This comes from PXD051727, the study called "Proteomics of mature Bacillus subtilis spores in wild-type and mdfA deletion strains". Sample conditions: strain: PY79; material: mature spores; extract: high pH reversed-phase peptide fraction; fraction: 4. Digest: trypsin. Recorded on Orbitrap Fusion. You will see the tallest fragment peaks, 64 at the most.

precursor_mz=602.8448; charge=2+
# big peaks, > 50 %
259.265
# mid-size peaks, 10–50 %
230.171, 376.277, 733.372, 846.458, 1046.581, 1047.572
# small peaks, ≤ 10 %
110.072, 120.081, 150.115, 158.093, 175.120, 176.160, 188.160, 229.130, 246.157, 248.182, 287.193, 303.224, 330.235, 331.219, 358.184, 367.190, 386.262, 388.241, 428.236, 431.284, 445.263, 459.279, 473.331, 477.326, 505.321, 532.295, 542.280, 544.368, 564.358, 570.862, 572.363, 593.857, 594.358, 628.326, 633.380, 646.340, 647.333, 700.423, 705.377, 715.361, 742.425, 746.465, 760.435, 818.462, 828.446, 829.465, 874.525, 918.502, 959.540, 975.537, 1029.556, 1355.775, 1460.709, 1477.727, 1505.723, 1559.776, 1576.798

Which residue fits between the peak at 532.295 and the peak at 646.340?
Observed 114.045, residue mass 114.043, matched to asparagine (N).

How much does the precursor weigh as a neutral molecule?
(m/z − 1.00728) × 2 = 1203.675 Da.

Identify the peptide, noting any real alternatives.
[TMT6plex]-GGTSNSLIAR
Match confidence: secure, 99%

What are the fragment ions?
y1-NH3	158.093
y1	175.120
y2-NH3	229.130
whole tag	230.171
y2	246.157
b1	287.193
b3	445.263
b4	532.295
b5-H2O	628.326
b5	646.340
a6	705.377
b6-H2O	715.361
b6	733.372
y7-H2O	742.425
y7	760.435
a7	818.462
b7-H2O	828.446
b7	846.458
y9	918.502
b8	959.540
Likely co-fragmented peptide: [TMT6plex]-TGAIQEK[TMT6plex] [z=2] - y1 376.277, b2 388.241, b3 459.279, y2 505.321, b4 572.363, y3 633.380, b5 700.423, y4 746.465, b6 829.465, y6 874.525